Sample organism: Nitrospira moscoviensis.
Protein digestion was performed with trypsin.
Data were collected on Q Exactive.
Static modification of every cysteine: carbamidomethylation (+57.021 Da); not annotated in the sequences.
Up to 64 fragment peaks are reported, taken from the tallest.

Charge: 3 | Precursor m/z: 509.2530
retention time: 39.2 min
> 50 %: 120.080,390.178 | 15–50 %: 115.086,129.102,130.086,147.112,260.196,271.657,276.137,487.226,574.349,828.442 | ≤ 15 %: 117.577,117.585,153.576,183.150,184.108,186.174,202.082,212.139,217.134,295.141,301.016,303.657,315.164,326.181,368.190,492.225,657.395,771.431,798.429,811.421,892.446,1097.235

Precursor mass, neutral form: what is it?
Computed: 1524.737 Da. Method: (m/z − 1.00728) × 3.

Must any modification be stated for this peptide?
Yes. To be listed: oxidation on M1 and oxidation on M8.

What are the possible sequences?
M(+15.99)KNPFGNM(+15.99)SNILK - almost certain

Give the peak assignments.
immonium F 120.080
b3 390.178
y1-H2O 129.102
y1 147.112
y1-NH3 130.086
y5 574.349
y2 260.196
b4 487.226
b2 276.137
y8 892.446
b2-CH4SO 212.139
b3-CH4SO 326.181
SNI internal 315.164
y7-CH4SO 771.431
SN internal 202.082